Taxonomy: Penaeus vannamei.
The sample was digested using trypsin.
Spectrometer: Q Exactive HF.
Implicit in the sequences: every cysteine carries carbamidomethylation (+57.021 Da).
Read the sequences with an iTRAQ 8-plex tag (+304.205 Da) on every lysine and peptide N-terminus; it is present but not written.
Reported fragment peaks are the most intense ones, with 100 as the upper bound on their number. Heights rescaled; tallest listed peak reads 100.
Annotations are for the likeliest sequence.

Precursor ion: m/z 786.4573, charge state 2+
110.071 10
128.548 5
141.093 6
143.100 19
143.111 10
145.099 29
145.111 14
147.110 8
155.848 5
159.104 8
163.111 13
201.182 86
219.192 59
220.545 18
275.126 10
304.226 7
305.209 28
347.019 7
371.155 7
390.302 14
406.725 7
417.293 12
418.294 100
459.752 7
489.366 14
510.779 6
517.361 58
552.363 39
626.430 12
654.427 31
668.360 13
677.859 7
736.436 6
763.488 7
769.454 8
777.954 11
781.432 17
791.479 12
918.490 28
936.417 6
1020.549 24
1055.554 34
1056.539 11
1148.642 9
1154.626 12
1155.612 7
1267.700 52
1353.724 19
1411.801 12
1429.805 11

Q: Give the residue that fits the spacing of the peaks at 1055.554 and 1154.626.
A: Taking the difference yields 99.072, in agreement with valine (V), residue mass 99.068.

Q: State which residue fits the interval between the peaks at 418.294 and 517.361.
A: The gap is 99.067, which matches valine (V), residue mass 99.068.

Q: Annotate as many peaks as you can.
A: y2 +KT at 552.36 | y4 +ND at 781.43 | y5 +H at 918.49 | y5++ at 459.75 | y6 +H at 1055.55 | y7 +V at 1154.63 | b1 +L at 418.29 | b2 +V at 517.36 | b3 +H at 654.43 | b4 +H at 791.48 | b6 +ND at 1020.55 | b6++ at 510.78 | a1 at 390.30 | a2 at 489.37 | a3 at 626.43 | a4 at 763.49 | precursor-NH3++ at 777.95 | internal-HH at 275.13 | imm(H) at 110.07 | whole tag at 305.21

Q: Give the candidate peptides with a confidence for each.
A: LVHHNDKT (prob. 95%)

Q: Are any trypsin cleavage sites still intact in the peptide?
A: The peptide has 1, after K7.